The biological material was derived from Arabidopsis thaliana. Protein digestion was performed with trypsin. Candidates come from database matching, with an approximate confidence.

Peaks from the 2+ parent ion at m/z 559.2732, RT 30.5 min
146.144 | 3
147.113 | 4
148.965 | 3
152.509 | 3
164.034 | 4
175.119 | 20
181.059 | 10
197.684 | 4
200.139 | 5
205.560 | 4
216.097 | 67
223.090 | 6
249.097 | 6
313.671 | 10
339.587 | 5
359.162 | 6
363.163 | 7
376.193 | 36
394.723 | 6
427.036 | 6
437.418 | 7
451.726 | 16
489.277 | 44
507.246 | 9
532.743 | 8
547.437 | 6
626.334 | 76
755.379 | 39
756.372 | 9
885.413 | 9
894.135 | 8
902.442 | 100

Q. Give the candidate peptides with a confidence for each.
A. SQFEHLSNR
Probability correct: 0.99

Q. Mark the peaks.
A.
175.119,y1
376.193,y3
489.277,y4
626.334,y5
313.671,y5(2+)
755.379,y6
902.442,y7
451.726,y7(2+)
216.097,b2
363.163,b3
359.162,y3-17
885.413,y7-17
507.246,y8-17(2+)